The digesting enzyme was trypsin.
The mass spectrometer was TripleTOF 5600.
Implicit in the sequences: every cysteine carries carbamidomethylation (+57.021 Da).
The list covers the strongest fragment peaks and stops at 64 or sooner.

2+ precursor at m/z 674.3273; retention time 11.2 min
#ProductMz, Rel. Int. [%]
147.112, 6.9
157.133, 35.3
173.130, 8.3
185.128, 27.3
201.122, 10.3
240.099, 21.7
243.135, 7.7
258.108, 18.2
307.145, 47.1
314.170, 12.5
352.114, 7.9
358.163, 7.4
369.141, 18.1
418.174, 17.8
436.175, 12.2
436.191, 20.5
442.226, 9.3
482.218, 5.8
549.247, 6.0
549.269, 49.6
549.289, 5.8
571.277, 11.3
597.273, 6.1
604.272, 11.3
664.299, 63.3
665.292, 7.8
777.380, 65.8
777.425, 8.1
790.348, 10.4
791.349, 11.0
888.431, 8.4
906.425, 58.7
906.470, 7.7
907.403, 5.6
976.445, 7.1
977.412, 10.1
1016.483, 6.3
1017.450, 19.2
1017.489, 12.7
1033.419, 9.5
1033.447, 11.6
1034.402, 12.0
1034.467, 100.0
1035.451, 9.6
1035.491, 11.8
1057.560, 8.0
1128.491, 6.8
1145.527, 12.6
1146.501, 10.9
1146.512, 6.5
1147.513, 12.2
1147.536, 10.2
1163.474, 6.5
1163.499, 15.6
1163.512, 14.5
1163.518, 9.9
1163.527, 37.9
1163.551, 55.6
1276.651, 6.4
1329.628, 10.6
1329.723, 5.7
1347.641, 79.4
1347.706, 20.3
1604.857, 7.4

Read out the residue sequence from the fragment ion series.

The precursor sits at m/z 674.3273 with charge 2+, so the neutral mass is 1346.640 Da.

y-ion series, C-terminus onward, starting at 19.018 (water plus a proton):
y1 147.112: +128.094 = K
y2 307.145: +160.033 = C(+57.02)
y3 436.191: +129.046 = E
y4 549.269: +113.078 = L/I
y5 664.299: +115.030 = D
y6 777.380: +113.081 = L/I
y7 906.425: +129.045 = E
y8 1034.467: +128.042 = Q
y9 1163.527: +129.060 = E
Gap from the last y ion to MH+: 184.12 = perhaps A + L/I (order unknown)

b ladder, starting at 1.007 for a proton, read from the N-terminus:
b2 185.128: +184.121 = perhaps A + L/I (order unknown)
b3 314.170: +129.042 = E
b4 442.226: +128.056 = Q
b5 571.277: +129.051 = E

These steps get as far as <184.121>EQELDLECK, leaving the gaps open. Read L as L or I.

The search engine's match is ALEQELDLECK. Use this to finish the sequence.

Gap 184.121 -> AL (184.121)
The whole peptide comes to 1346.639 Da, against 1346.640 measured.

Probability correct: 99%
Labelled peaks:
- 147.112: y1
- 157.133: a2
- 185.128: b2
- 240.099: int. EQ-H2O
- 243.135: int. LE
- 258.108: int. EQ
- 307.145: y2
- 314.170: b3
- 358.163: int. ELD
- 418.174: y3-H2O
- 436.191: y3
- 442.226: b4
- 549.269: y4
- 571.277: b5
- 664.299: y5
- 777.380: y6
- 906.425: y7
- 1016.483: y8-H2O
- 1017.450: y8-NH3
- 1034.467: y8
- 1145.527: y9-H2O
- 1146.501: y9-NH3
- 1147.513: y9-NH3 13C
- 1163.527: y9
- 1347.641: prec